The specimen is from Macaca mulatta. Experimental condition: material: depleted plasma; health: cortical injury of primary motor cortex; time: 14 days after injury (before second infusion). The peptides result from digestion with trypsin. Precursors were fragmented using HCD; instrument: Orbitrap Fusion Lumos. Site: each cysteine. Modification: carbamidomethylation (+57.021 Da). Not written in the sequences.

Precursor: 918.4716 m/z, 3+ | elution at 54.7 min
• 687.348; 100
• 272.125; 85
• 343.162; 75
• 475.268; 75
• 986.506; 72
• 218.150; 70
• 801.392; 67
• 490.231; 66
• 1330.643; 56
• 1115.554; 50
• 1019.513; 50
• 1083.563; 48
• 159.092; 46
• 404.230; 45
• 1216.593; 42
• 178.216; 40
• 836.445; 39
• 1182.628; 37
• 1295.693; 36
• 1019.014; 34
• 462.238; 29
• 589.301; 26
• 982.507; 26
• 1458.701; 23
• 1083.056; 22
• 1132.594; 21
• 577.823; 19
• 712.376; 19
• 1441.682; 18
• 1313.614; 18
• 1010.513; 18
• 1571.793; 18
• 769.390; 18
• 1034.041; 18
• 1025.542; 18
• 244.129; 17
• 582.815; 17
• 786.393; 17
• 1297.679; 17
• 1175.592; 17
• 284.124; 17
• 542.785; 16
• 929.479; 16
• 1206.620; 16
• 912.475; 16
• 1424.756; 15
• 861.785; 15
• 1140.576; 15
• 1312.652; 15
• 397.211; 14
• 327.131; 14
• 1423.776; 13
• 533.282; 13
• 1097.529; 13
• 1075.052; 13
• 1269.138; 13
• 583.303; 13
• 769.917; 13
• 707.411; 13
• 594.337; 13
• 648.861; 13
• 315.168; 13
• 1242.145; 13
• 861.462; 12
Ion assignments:
* 218.15 = y2 +AK
* 404.23 = y3 +W
* 475.27 = y4 +A
* 687.35 = y6 +PD
* 801.39 = y7 +N
* 929.48 = y8 +K
* 986.51 = y9 +G
* 1115.55 = y10 +E
* 1216.59 = y11 +T
* 1330.64 = y12 +N
* 1458.70 = y13 +Q
* 1571.79 = y14 +L
* 786.39 = y14++
* 1019.01 = y18++
* 1083.06 = y19++ +K
* 1132.59 = y20++ +V
* 272.13 = b3 +GDV
* 343.16 = b4 +A
* 490.23 = b5 +F
* 589.30 = b6 +V
* 982.51 = b9 +KHQ
* 1083.56 = b10 +T
* 1182.63 = b11 +V
* 1423.78 = b13 +LQ
* 1034.04 = b19++
* 1175.59 = b22++ +PDA
* 1097.53 = y10-H2O
* 1313.61 = y12-NH3
* 1441.68 = y13-NH3
* 1010.51 = y18-NH3++
* 836.45 = b8-H2O
* 533.28 = b10-H2O++
* 582.82 = b11-H2O++
* 583.30 = b11-NH3++
* 244.13 = a3
* 315.17 = a4
* 462.24 = a5
* 912.48 = parent-H2O+++
* 284.12 = int. PDA
* 327.13 = int. NPD
* 159.09 = imm. W
* 1019.51 = y18++ isotope
Assignment: GDVAFVKHQTVLQNTEGKNPDAWAK (confidence 0.99)
PTMs: none
Elemental formula: C122H189N35O38
Theoretical neutral mass: 2752.3933 Da
Share of listed intensity explained: 80%
Bond coverage: 19 of 24
Residues the ladder does not order: G1-V3, H8-Q9, P20-D21, A24-K25